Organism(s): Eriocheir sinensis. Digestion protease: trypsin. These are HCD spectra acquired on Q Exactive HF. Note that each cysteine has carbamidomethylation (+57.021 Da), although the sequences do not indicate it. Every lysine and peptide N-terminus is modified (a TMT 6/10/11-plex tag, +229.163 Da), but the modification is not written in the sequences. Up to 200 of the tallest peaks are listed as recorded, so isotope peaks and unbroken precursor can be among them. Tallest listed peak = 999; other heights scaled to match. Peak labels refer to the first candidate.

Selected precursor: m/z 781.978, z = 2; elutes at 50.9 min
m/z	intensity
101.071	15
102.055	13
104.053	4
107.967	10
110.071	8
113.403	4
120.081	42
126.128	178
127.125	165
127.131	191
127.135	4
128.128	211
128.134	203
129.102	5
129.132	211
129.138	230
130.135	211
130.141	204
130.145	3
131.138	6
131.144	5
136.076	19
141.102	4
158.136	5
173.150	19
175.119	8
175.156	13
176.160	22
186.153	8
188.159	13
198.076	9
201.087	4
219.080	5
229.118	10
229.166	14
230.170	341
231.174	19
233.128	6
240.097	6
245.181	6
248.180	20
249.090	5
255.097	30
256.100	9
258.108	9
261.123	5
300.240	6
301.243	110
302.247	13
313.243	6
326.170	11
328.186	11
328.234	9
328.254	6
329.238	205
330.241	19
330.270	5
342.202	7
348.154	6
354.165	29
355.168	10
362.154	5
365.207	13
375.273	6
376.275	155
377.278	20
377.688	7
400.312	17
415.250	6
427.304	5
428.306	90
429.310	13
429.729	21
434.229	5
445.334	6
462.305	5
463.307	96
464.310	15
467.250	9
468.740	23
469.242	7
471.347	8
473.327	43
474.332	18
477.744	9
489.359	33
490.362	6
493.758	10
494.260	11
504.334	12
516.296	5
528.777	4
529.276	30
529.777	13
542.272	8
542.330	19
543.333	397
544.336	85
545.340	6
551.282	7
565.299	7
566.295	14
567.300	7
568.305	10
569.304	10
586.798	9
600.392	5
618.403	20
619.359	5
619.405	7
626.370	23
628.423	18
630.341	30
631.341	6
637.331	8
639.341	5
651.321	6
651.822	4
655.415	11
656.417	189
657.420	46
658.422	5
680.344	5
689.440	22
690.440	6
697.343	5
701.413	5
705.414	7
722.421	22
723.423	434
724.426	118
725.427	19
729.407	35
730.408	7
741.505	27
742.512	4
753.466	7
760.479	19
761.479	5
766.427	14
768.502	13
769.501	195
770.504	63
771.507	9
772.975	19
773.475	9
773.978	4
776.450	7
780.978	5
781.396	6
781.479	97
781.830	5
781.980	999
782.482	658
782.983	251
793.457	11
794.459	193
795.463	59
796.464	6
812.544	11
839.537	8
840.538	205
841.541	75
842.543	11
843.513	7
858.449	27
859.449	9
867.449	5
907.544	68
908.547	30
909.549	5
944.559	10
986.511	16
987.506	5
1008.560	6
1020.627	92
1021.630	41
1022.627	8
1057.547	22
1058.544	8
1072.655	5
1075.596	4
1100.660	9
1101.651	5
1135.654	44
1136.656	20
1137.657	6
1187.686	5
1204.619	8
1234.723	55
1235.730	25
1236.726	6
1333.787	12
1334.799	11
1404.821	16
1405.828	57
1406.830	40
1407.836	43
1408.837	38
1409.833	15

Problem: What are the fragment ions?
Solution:
376.275	y1
463.307	y2
626.370	y3
723.423	y4
794.459	y5
907.544	y6
1020.627	y7
1135.654	y8
1234.723	y9
329.238	b1
428.306	b2
543.333	b3
656.417	b4
769.501	b5
840.538	b6
1100.660	b8
1187.686	b9
705.414	y4-H2O
776.450	y5-H2O
301.243	a1
400.312	a2
628.423	a4
741.505	a5
812.544	a6
1072.655	a8
772.975	prec-H2O++
781.980	prec++
229.118	internal-DL
233.128	internal-PY-CO
261.123	internal-PY
328.186	internal-VDL
342.202	internal-DLL
348.154	internal-PYS
136.076	Imm-Y
230.170	tag ion
126.128	tag reporter
127.125	tag reporter
127.131	tag reporter
127.135	tag reporter
128.128	tag reporter
128.134	tag reporter
129.132	tag reporter
129.138	tag reporter
130.135	tag reporter
130.141	tag reporter
130.145	tag reporter
131.138	tag reporter
131.144	tag reporter
231.174	tag ion iso1
302.247	a1 iso1
330.241	b1 iso1
377.278	y1 iso1
429.310	b2 iso1
464.310	y2 iso1
544.336	b3 iso1
545.340	b3 iso2
657.420	b4 iso1
658.422	b4 iso2
724.426	y4 iso1
725.427	y4 iso2
742.512	a5 iso1
770.504	b5 iso1
771.507	b5 iso2
773.475	prec-H2O++ iso1
773.978	prec-H2O++ iso2
782.482	prec++ iso1
782.983	prec++ iso2
795.463	y5 iso1
796.464	y5 iso2
841.541	b6 iso1
842.543	b6 iso2
908.547	y6 iso1
909.549	y6 iso2
1021.630	y7 iso1
1022.627	y7 iso2
1136.656	y8 iso1
1137.657	y8 iso2
1235.730	y9 iso1
1236.726	y9 iso2

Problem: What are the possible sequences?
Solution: VVDLLAPYSK (confident)